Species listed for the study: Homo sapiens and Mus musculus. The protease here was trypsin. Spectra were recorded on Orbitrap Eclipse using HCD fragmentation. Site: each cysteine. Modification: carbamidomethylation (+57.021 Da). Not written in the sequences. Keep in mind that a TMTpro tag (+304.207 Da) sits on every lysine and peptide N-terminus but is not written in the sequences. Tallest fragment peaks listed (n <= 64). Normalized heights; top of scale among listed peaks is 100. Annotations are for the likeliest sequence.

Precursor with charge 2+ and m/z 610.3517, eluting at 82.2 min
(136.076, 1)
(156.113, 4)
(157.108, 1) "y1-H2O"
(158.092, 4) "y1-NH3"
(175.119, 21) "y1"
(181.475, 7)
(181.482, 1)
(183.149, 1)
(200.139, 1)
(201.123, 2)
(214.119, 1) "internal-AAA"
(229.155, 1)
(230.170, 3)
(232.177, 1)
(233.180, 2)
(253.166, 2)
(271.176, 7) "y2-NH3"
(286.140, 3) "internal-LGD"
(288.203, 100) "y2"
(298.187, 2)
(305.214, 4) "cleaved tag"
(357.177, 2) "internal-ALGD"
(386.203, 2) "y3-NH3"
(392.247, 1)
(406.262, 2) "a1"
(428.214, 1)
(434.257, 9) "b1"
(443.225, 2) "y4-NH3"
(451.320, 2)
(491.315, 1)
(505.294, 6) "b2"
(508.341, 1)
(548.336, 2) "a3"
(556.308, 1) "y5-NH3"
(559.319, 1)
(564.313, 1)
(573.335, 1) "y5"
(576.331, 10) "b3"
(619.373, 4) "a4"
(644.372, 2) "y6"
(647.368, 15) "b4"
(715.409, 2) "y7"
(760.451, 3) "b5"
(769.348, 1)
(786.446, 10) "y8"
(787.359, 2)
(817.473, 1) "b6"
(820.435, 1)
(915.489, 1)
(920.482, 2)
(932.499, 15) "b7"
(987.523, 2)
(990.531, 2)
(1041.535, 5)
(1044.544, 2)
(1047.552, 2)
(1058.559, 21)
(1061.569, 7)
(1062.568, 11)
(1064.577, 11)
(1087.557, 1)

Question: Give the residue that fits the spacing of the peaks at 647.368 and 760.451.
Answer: They sit 113.083 apart, and that matches leucine or isoleucine (L/I) (residue mass 113.084).

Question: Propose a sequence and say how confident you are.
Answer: EAAALGDIR
Match confidence: 0.98

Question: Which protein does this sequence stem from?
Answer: Ankyrin repeat domain-containing protein 40 (ANKRD40, Q6AI12, Homo sapiens), residues 16 to 24 (shared; other genes: 1).

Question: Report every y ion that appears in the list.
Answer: y1, y2, y5, y6, y7 and y8.